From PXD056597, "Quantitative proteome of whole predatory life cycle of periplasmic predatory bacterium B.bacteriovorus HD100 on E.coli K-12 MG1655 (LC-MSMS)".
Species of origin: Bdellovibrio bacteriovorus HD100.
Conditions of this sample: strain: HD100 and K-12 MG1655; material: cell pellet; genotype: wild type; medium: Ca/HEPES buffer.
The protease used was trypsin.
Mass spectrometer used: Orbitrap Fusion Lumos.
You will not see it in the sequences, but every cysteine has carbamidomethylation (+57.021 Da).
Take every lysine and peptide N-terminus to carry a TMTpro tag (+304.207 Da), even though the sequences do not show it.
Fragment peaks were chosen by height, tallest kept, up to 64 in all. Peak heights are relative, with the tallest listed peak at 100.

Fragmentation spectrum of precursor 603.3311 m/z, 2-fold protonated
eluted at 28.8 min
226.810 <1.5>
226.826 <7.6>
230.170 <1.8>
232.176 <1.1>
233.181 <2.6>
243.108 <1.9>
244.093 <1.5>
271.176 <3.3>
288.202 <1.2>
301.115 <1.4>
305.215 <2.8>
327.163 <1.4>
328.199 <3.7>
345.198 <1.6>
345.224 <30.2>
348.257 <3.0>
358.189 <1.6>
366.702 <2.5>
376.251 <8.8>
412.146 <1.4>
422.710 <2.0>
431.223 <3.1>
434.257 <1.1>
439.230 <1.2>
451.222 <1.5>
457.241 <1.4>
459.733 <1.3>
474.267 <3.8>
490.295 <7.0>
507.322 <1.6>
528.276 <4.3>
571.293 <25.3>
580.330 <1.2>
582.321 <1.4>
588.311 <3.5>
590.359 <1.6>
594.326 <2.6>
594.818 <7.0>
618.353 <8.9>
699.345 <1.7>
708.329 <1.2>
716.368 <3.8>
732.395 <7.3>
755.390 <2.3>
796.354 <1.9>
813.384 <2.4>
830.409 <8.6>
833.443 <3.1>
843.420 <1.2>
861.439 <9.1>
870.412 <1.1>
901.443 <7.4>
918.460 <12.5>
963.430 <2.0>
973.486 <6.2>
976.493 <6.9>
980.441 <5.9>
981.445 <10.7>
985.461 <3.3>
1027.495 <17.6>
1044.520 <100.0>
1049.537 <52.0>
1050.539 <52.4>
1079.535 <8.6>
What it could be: {"ANQNEGLR": 0.99}
Formula: C43[13C]7H85N15[15N]2O17
Calculated mass: 1204.6485 Da
Mass error: -0.7 ppm
Explained intensity: 29%
Cleavages seen: 6 of 7
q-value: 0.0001
Species: Bdellovibrio bacteriovorus
Order not shown by the fragments: L7-R8
Identified fragments:
271.176,y2-NH3
288.202,y2
301.115,int(NEG)
305.215,tag ion
328.199,y3-NH3
345.224,y3
348.257,a1
376.251,b1
457.241,y4-NH3
474.267,y4
490.295,b2
588.311,y5
590.359,a3
594.326,precursor-H2O 2+
594.818,precursor-NH3 2+
618.353,b3
699.345,y6-NH3
716.368,y6
732.395,b4
813.384,y7-NH3
830.409,y7
833.443,a5
843.420,b5-H2O
861.439,b5
918.460,b6